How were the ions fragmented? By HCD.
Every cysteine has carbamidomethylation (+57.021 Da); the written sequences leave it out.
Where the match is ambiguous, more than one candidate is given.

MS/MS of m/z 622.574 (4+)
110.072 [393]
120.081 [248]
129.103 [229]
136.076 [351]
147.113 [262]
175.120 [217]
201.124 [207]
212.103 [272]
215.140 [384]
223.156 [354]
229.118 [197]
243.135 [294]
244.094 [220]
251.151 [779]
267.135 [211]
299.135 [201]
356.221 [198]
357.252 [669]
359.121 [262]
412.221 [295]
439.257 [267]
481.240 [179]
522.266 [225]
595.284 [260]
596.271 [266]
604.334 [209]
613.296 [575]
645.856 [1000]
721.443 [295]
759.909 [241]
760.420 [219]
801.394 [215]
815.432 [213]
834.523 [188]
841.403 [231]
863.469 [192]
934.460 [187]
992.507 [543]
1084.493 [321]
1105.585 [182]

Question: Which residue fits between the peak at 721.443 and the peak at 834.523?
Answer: Taking the difference yields 113.080, in agreement with leucine or isoleucine (L/I), residue mass 113.084.

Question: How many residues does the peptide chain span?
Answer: Residue count: 22.

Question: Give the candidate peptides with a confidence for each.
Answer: PNSLSNLDQDLPNNMIHQVPIK
Assignment confidence: 99%

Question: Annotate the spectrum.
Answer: 645.856 (y11++); 251.151 (IH internal); 357.252 (y3+); 613.296 (b6+); 110.072 (imm(H)); 223.156 (IH-CO internal); 1084.493 (b10+); 721.443 (y6+); 412.221 (b4+); 212.103 (b2+); 596.271 (b6-NH3+); 147.113 (y1+); 359.121 (DQD internal); 595.284 (b6-H2O+); 759.909 (y13++); 841.403 (b8+); 129.103 (y1-H2O+); 244.094 (DQ internal); 815.432 (y14-NH3++); 201.124 (SL internal); 299.135 (b3+); 229.118 (LD internal); 834.523 (y7+); 481.240 (b5-H2O+)

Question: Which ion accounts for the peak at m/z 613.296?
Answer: m/z 613.296 represents b6+, namely the first 6 residues (PNSLSN), charge 1+.